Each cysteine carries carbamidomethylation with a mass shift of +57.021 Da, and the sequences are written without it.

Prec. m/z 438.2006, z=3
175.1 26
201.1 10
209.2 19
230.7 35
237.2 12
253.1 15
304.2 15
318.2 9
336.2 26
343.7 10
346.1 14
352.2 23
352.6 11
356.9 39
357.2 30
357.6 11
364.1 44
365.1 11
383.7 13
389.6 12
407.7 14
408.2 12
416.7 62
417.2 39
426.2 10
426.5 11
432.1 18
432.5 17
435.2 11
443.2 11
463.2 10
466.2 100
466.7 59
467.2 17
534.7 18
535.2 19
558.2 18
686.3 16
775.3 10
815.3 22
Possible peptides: {"EDHVEQDRER": "almost certain"}
Calculated mass: 1311.5804 Da
Precursor mass error: -0.3 ppm
Bond coverage: 7 of 9
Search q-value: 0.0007
Neutral mass: 1311.580 Da
Residues whose order the peaks leave open: E1-D2, Q6-D7
Explained peaks: 175.1 = y1+ | 304.2 = y2+ | 230.7 = y3++ | 352.2 = y5++ | 416.7 = y6++ | 466.2 = y7++ | 535.2 = y8++ | 356.9 = y8+++ | 443.2 = y3-NH3+ | 558.2 = y4-NH3+ | 364.1 = b3-H2O+ | 463.2 = b4-H2O+ | 432.5 = p-H2O+++ | 365.1 = b3-H2O+ isotope

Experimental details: Species sampled: Trichodesmium erythraeum IMS101. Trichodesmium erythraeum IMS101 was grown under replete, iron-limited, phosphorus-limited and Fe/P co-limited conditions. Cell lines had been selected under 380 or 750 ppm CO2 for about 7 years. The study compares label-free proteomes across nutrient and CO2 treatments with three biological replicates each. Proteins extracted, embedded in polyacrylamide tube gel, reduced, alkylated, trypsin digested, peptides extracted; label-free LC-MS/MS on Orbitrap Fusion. Conditions of this sample: strain: IMS101. Digestion enzyme: trypsin. The instrument was Orbitrap Fusion. Fragment tolerance: 0.5 m/z.